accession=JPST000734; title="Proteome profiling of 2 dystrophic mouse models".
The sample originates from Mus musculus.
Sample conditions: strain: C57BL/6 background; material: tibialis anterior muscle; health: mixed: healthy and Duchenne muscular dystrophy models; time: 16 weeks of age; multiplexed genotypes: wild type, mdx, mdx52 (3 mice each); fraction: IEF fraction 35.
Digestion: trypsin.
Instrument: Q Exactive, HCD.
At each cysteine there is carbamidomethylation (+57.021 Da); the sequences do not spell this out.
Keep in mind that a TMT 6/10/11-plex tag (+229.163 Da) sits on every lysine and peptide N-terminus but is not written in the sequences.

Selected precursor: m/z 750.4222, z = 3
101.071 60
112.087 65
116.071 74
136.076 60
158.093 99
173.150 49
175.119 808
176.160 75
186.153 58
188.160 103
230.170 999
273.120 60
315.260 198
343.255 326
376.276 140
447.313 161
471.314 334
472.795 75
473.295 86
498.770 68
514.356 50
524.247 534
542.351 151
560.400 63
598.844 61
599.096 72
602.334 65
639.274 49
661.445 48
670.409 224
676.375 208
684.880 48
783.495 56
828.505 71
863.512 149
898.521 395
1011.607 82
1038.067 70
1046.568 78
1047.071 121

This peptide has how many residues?
A total of 15 residues.

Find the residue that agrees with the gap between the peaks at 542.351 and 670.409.
The observed gap, 128.058, agrees with the residue mass of glutamine (Q), 128.059.

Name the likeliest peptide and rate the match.
LQAQLDLIEKDYADR, probability 99%

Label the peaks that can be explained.
y1 +R at 175.12 | y4 +YAD at 524.25 | y5 +D at 639.27 | y6(2+) +K at 498.77 | y9(2+) +LIE at 676.38 | b1 +L at 343.26 | b2 +Q at 471.31 | b3 +A at 542.35 | b4 +Q at 670.41 | b5 +L at 783.50 | b6 +D at 898.52 | b7 +L at 1011.61 | b11(2+) at 863.51 | b14(2+) +YAD at 1038.07 | y1-17 at 158.09 | y2-17 at 273.12 | a1 at 315.26 | a3 at 514.36 | int. KD at 473.30 | int. EKD at 602.33 | imm(Q) at 101.07 | imm(R-17) at 112.09 | imm(Y) at 136.08 | tag ion at 230.17

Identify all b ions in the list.
b1, b2, b3, b4, b5, b6, b7, b11 and b14.

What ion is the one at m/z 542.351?
That's b3 at m/z 542.351, in other words the first 3 residues (LQA), charge 1+.

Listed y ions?
y1, y4, y5, y6 and y9.

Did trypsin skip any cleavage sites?
The sequence shows 1: after K10.